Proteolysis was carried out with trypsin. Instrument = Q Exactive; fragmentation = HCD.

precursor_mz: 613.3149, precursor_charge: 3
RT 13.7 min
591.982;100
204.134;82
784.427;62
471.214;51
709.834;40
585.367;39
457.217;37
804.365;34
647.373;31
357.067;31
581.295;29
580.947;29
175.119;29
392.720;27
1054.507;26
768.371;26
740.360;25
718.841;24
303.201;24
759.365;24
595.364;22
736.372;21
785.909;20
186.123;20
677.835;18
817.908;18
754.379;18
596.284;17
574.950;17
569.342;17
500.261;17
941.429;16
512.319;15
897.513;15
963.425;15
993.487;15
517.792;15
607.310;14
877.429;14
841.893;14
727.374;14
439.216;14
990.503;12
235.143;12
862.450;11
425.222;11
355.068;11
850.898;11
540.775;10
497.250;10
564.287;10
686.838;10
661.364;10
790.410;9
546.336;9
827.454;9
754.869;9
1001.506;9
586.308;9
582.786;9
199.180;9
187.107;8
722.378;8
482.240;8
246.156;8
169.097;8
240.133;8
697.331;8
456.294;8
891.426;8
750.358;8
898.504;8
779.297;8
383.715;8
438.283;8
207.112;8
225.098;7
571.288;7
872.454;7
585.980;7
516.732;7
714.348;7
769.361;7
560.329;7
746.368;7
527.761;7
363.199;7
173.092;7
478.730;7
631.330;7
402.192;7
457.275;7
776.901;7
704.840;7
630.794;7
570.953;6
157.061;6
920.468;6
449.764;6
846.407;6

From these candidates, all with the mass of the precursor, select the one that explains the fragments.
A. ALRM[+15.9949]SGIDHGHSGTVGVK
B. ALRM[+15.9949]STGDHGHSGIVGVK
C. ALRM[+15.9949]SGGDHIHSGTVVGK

C, which is ALRM[+15.9949]SGGDHIHSGTVVGK. Matched fragment ions of the b and y series: 11 for A, 4 for B and 18 for C.

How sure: confident, 99%
Matched peaks: [(186.12, "y(2)-H2O"), (187.11, "y(2)-NH3"), (204.13, "y(2)"), (303.20, "y(3)"), (383.72, "y(8)-H2O 2+"), (392.72, "y(8) 2+"), (471.21, "b(9) 2+"), (517.79, "y(10) 2+"), (527.76, "b(10) 2+"), (560.33, "y(6)"), (591.98, "precursor-CH4SO 3+"), (596.28, "b(11) 2+"), (607.31, "precursor-H2O 3+"), (630.79, "b(12)-H2O 2+"), (647.37, "y(7)"), (709.83, "b(14)-H2O 2+"), (718.84, "b(14) 2+"), (740.36, "y(15)-H2O 2+"), (759.37, "b(15)-H2O 2+"), (768.37, "b(15) 2+"), (784.43, "y(8)"), (804.37, "b(8)"), (817.91, "b(16) 2+"), (846.41, "b(17) 2+"), (877.43, "b(9)-CH4SO"), (897.51, "y(9)"), (941.43, "b(9)"), (990.50, "b(10)-CH4SO"), (1054.51, "b(10)")]